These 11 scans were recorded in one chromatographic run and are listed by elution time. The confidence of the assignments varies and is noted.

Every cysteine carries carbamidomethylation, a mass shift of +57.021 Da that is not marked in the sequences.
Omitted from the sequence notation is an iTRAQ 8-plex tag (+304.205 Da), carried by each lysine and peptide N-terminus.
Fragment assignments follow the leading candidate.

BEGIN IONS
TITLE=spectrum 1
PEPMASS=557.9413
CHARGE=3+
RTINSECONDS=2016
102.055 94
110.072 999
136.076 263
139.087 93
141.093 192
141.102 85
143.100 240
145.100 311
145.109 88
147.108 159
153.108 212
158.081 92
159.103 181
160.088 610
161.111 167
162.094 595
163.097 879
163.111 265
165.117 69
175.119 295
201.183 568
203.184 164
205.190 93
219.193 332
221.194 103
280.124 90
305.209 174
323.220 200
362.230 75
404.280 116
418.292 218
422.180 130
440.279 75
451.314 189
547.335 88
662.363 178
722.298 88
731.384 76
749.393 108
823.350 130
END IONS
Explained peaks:
110.072: imm. H
175.119: y1
136.076: imm. Y
418.292: b1
662.363: b3
305.209: cleaved tag
823.350: y6
422.180: y3
749.393: b4
102.055: imm. E
280.124: y4^2+
547.335: b2
722.298: y5
731.384: b4-H2O
Candidate sequences:
1) LEDSVTYHCSR isolated at M+1: very high
Elemental formula: C63[13C]7H111N20[15N]O24S | Monoisotopic mass: 1669.8037 Da | From protein: Complement factor B (CFB, P00751) | Organism: Homo sapiens | Observed mass: 1670.802 Da (M+1 peak)

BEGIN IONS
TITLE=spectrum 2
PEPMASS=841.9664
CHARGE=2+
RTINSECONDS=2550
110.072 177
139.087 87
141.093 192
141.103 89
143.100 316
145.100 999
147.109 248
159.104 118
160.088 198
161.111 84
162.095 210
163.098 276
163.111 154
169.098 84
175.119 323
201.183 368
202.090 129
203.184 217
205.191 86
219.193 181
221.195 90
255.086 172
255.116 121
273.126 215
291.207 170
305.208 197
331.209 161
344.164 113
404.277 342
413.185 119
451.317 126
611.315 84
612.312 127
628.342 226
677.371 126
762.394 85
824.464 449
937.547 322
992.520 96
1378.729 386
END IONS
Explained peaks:
824.464: y8
175.119: y1
937.547: y9
628.342: y6
331.209: y3
611.315: y6-NH3
Candidate sequences:
1) PAASDLPVPAEGVR: high
Elemental formula: C67[13C]7H123N20[15N]O23 | Monoisotopic mass: 1681.9306 Da | From protein: Caldesmon (CALD1, Q05682) | Organism: Homo sapiens | Observed mass: 1681.918 Da

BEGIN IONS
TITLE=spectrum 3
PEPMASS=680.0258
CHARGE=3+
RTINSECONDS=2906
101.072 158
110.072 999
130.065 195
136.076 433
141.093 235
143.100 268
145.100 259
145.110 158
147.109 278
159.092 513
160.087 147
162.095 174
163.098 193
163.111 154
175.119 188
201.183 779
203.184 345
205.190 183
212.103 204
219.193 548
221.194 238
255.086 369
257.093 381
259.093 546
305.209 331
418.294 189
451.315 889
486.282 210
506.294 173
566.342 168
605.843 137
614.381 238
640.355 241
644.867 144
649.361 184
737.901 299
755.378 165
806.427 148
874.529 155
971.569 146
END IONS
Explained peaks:
451.315: y1
159.092: imm. W
136.076: imm. Y
614.381: y2
506.294: b3
Candidate sequences:
1) GGSFENNWNIYK isolated at M+1: very low
Observed mass: 2037.056 Da (M+1 peak)

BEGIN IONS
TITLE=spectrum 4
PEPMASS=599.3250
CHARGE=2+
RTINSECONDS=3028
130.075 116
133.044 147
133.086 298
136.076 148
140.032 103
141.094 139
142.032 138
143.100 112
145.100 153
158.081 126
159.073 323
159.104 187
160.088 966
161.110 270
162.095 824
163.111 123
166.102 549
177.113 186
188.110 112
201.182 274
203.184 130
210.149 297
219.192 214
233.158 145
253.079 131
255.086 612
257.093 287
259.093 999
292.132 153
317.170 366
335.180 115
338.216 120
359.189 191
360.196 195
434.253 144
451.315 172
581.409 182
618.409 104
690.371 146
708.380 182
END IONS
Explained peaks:
708.380: b5
292.132: y2
133.044: imm. C(cam)
690.371: b5-H2O
Candidate sequences:
1) SGTASVVCL: low
Observed mass: 1196.635 Da

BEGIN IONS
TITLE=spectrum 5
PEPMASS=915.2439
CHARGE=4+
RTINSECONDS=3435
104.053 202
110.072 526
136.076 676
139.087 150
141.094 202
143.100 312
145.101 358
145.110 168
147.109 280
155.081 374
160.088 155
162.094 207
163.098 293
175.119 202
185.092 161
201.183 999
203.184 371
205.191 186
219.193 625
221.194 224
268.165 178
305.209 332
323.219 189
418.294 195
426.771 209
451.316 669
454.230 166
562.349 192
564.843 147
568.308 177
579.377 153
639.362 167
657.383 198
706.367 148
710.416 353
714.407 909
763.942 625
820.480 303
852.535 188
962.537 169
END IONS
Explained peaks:
714.407: b7^2+
136.076: imm. Y
451.316: y1
763.942: b8^2+
155.081: internal PG
710.416: y3
305.209: cleaved tag
820.480: b9^2+
426.771: b2^2+
104.053: imm. M
657.383: b6^2+
562.349: y2-NH3
852.535: b2
268.165: internal PGI
962.537: b13-H2O^2+
454.230: internal PGIAD
579.377: y2
564.843: b4^2+
Candidate sequences:
1) KDLYANNVLSGGTTMYPGIADRMQK isolated at M+2: high
Elemental formula: C139[13C]21H263N42[15N]3O47S2 | Monoisotopic mass: 3654.9630 Da | Observed mass: 3656.946 Da (M+2 peak)

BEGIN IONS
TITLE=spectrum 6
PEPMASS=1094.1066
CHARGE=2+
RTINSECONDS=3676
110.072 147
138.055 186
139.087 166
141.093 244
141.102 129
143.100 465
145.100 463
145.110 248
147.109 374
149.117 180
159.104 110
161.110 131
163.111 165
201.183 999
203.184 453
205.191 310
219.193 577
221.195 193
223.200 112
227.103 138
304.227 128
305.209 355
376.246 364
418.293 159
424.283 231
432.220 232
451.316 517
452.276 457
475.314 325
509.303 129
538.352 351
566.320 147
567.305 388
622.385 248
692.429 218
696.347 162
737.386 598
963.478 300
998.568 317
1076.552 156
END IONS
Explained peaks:
737.386: b5
451.316: y1
452.276: b1
305.209: cleaved tag
538.352: y2
963.478: b7
424.283: a1
1076.552: b8
566.320: b3
509.303: b2
Candidate sequences:
1) FGGGNPELLTQMVSK isolated at M+1: very high
Elemental formula: C83[13C]14H160N24[15N]2O28S | Monoisotopic mass: 2185.2026 Da | From protein: Trifunctional enzyme subunit alpha, mitochondrial (HADHA, P40939) | Organism: Homo sapiens | Observed mass: 2186.199 Da (M+1 peak)

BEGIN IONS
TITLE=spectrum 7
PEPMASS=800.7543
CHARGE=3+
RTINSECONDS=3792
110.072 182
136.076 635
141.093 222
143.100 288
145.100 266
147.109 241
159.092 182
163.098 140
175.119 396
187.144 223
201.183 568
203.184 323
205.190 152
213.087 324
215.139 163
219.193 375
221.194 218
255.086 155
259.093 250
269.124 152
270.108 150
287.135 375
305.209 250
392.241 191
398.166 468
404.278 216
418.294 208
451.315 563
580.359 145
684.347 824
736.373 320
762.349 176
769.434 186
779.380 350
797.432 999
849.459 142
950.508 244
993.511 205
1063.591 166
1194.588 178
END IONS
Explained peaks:
797.432: b4
684.347: b3
136.076: imm. Y
398.166: internal PDGQ
175.119: y1
779.380: y6
305.209: cleaved tag
993.511: y8
392.241: b1
769.434: a4
1194.588: b8
762.349: y6-NH3
270.108: internal PDG
849.459: y15-H2O^2+
Candidate sequences:
1) SYELPDGQVITIGN[Deamidated]ERFR isolated at M+1: moderate
Observed mass: 2399.241 Da (M+1 peak)

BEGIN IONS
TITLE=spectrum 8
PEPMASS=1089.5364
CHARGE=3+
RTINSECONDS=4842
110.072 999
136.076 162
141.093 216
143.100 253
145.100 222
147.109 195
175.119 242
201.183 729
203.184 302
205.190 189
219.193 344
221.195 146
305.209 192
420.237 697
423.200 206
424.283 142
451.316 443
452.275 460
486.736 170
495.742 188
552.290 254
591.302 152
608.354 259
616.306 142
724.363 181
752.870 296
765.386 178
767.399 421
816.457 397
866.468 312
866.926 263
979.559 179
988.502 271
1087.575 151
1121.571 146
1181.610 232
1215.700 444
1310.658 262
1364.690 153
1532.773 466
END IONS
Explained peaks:
110.072: imm. H
1532.773: y15
452.275: b1
767.399: b3
816.457: y7
866.468: b4
752.870: b10^2+
988.502: y9
866.926: b12^2+
1310.658: b8
175.119: y1
1181.610: b7
423.200: internal HGID
724.363: b9^2+
979.559: b5
136.076: imm. Y
1364.690: y13
1087.575: y10
424.283: a1
Candidate sequences:
1) FWEVISDEHGIDPAGGYVGDSALQLER isolated at M+2: very high
Elemental formula: C139[13C]7H218N37[15N]O47 | Monoisotopic mass: 3263.6042 Da | From protein: Tubulin beta-6 chain (TUBB6, Q9BUF5) | Organism: Homo sapiens | Observed mass: 3265.587 Da (M+2 peak)

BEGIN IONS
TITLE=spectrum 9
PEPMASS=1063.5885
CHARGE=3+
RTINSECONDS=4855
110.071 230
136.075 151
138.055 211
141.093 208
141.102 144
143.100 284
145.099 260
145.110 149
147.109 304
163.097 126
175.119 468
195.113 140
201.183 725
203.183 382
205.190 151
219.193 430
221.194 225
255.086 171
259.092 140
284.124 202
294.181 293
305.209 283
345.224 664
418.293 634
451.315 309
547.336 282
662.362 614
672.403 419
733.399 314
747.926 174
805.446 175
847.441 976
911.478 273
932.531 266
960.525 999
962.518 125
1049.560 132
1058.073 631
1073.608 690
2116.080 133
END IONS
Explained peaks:
960.525: b6
847.441: b5
1073.608: b7
345.224: y3
418.293: b1
1058.073: y16^2+
662.362: b3
175.119: y1
672.403: y6
733.399: b4
294.181: internal PPV
305.209: cleaved tag
547.336: b2
911.478: y13^2+
932.531: a6
805.446: y11^2+
747.926: y10^2+
195.113: internal PP
1049.560: y16-NH3^2+
Candidate sequences:
1) IEDANLIPPVPDDKFQDLVDAVR isolated at M+1: very high
Elemental formula: C129[13C]14H231N35[15N]2O44 | Monoisotopic mass: 3186.7386 Da | From protein: Thrombospondin-1 (THBS1, P07996) | Organism: Homo sapiens | Observed mass: 3187.744 Da (M+1 peak)

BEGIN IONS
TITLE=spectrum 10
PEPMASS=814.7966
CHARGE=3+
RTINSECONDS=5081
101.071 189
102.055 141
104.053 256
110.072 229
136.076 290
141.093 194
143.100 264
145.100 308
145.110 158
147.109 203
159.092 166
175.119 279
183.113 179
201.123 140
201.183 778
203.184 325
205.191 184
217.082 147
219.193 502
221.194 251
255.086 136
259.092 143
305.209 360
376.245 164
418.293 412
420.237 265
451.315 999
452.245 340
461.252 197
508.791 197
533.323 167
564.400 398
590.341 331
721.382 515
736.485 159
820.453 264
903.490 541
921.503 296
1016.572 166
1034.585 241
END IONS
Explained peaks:
451.315: y1
903.490: b6-H2O
721.382: b4
564.400: y2
305.209: cleaved tag
590.341: b3
921.503: b6
420.237: b1
820.453: b5
104.053: imm. M
1034.585: b7
101.071: imm. Q
183.113: internal VT-H2O
533.323: b2
1016.572: b7-H2O
736.485: y4
217.082: internal DT
201.123: internal VT
Candidate sequences:
1) DLGMVTILVQDTDTALK isolated at M+1: very high
Elemental formula: C93[13C]14H185N25[15N]2O34S | Monoisotopic mass: 2440.3708 Da | From protein: Bifunctional epoxide hydrolase 2 (EPHX2, P34913) | Organism: Homo sapiens | Observed mass: 2441.368 Da (M+1 peak)

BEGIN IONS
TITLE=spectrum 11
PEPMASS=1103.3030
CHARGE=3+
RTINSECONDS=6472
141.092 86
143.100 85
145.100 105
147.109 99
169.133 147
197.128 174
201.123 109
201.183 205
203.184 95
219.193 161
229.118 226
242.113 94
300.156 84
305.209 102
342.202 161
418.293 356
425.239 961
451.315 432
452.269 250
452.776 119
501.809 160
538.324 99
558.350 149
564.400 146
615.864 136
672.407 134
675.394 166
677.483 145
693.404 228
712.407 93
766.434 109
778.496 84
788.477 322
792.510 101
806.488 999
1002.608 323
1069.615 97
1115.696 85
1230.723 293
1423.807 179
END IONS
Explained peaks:
806.488: b5
425.239: internal PVLD
451.315: y1
418.293: b1
1002.608: b7
788.477: b5-H2O
1230.723: b9
693.404: b4
229.118: internal LD
1423.807: y10
197.128: internal PV
675.394: b4-H2O
342.202: internal LDL
169.133: internal PV-CO
564.400: y2
677.483: y3
201.123: internal SL
305.209: cleaved tag
792.510: y4
538.324: internal PVLDL
1069.615: y6
242.113: internal PGS
712.407: y10^2+
1115.696: b8
300.156: internal IDA
778.496: a5
Candidate sequences:
1) ISTSLPVLDLIDAIQPGSINYDLLK isolated at M+1: high
Elemental formula: C137[13C]14H252N34[15N]2O45 | Monoisotopic mass: 3305.8948 Da | From protein: Plastin-2 (LCP1, P13796) | Organism: Homo sapiens | Observed mass: 3306.887 Da (M+1 peak)

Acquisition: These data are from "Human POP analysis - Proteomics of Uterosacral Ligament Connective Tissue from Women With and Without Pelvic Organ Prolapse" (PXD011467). Species of origin: Homo sapiens. Cleaved with trypsin. For these measurements the instrument was Q Exactive.